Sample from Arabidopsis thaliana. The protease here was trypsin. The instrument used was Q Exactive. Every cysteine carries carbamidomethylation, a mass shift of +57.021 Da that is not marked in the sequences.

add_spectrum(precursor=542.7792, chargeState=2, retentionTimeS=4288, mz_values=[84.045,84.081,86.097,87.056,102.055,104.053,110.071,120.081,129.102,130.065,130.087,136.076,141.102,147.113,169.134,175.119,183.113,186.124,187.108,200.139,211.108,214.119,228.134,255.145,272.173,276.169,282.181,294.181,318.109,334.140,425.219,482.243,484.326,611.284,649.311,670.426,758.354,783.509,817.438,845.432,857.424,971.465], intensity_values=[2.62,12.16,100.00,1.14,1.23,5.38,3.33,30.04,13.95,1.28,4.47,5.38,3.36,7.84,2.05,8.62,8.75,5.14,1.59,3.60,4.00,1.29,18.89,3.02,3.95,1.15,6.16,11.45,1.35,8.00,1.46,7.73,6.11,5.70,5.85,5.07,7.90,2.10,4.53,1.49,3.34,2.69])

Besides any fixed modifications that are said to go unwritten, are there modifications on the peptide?
No modification to report.

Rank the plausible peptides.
{"INVFEGMFK": "99%"}

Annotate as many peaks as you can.
86.097	imm L/I
120.081	imm F
228.134	b2
129.102	y1-H2O
84.081	imm K-NH3
294.181	y2
334.140	internal-FEG
758.354	y6
147.113	y1
482.243	y4
611.284	y5
104.053	imm M
186.124	internal-NV-CO
130.087	y1-NH3
211.108	b2-NH3
200.139	a2
857.424	y7
971.465	y8
84.045	imm E-H2O
425.219	y3
318.109	internal-EGM
214.119	internal-NV
102.055	imm E
276.169	y2-H2O
87.056	imm N

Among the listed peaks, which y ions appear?
y1, y2, y3, y4, y5, y6, y7 and y8.

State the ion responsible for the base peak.
m/z 86.097 is identified as imm L/I, representing the immonium ion of leucine or isoleucine.

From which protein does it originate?
Putative calcium-transporting ATPase 11, plasma membrane-type (ACA11, Q9M2L4), residues 939 to 947; it is shared, with other genes numbering 2.